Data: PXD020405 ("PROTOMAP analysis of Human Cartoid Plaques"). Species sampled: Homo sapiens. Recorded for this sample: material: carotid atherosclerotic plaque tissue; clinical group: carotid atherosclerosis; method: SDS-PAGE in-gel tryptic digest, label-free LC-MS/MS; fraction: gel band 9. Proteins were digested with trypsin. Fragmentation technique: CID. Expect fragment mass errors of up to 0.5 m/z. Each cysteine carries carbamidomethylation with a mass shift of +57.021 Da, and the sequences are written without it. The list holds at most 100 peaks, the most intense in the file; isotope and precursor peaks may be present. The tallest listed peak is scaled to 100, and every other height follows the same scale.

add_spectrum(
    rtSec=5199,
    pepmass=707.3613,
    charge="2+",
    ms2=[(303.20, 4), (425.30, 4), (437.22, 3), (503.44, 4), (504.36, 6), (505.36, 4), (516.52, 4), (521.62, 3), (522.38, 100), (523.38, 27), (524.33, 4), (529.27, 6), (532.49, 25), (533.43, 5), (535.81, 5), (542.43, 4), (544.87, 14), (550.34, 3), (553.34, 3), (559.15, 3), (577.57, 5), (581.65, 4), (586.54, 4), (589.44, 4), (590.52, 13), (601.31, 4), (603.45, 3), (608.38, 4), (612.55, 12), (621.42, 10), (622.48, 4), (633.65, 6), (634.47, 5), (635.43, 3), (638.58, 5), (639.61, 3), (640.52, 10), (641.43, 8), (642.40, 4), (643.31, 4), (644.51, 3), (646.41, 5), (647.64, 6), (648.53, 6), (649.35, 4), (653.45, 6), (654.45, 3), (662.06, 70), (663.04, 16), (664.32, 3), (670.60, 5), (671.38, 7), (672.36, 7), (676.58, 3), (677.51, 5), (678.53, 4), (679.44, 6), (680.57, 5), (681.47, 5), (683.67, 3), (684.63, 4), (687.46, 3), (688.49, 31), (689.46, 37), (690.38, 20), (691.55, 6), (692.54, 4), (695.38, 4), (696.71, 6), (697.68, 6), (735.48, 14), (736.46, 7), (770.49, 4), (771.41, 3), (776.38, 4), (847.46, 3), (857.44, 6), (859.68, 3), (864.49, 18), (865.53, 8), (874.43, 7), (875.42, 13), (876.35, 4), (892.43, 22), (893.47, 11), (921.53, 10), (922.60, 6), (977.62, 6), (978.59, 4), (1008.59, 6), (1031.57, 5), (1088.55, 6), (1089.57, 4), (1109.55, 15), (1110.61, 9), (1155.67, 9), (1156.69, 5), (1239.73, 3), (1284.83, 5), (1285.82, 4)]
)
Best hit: FSSDLENVPHLR, confident, 99%
Mods: none | Chemical formula: C62H96N18O20 | Calculated mass: 1412.7048 Da | Mass error: +2.3 ppm | Source protein: Prolargin (PRELP, P51888) | Location: 342-353 | Species: Homo sapiens | Precursor neutral mass: 1412.708 Da | Peptide ends: one end was not made by the enzyme | Stretches of unproven order: F1-S2, S3-D4, H10-L11
Annotation:
y3+	425.30
b4+	437.22
y4-H2O+	504.36
y4+	522.38
y4+ M+1	523.38
b5+	550.34
y10++	590.52
y5-H2O+	603.45
y5+	621.42
y5+ M+1	622.48
b6+	679.44
y6+	735.48
y6+ M+1	736.46
b7-NH3+	776.38
y7-NH3+	847.46
y7+	864.49
y7+ M+1	865.53
b8-H2O+	874.43
b8-NH3+	875.42
b8-NH3+ M+1	876.35
b8+	892.43
b8+ M+1	893.47
y8+	977.62
y8+ M+1	978.59
b10-NH3+	1109.55
b10-NH3+ M+1	1110.61
b11+	1239.73